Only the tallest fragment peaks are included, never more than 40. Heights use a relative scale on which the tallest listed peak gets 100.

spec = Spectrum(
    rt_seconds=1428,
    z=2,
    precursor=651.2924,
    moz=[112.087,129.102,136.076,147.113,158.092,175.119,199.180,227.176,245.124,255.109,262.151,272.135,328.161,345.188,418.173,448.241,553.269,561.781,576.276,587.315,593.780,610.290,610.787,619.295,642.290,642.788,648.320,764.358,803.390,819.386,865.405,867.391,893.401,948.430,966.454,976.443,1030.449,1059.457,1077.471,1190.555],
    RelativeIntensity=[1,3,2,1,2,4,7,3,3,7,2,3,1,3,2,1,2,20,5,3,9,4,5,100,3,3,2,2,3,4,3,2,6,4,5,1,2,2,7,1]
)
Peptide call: DRYSELEM[Oxidation]SR
Match confidence: confident
Lower-ranked matches: none
Mods: oxidation on M8
Precursor mass error: -1.2 ppm
Backbone bonds with an ion: 7 of 9
Neutral mass: 1300.570 Da
Fragment assignments: immonium R-NH3 = 112.09 | immonium Y = 136.08 | y1-NH3 = 158.09 | y1 = 175.12 | y2-NH3 = 245.12 | b2-NH3 = 255.11 | y2 = 262.15 | b2 = 272.14 | y3-CH4SO = 345.19 | b3-NH3 = 418.17 | y9-CH4SO²⁺ = 561.78 | y5-CH4SO = 587.32 | y9²⁺ = 593.78 | precursor-CH4SO²⁺ = 619.30 | precursor-H2O²⁺ = 642.29 | precursor-H2O²⁺ 13C = 642.79 | b6 = 764.36 | y7-CH4SO = 803.39 | a7 = 865.41 | y7 = 867.39 | b7 = 893.40 | y8-CH4SO = 966.45 | b8-CH4SO = 976.44 | y8 = 1030.45

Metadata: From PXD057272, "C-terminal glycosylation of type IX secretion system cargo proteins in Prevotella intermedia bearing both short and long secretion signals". Sample species: Prevotella intermedia ATCC 25611 = DSM 20706. Recorded for this sample: strain: ATCC 25611; medium: brain-heart infusion and tryptic soy broth with hemin, vitamin K and cysteine; time: 24 h growth. The proteins underwent trypsin digestion. The spectra were recorded on Orbitrap Fusion Lumos.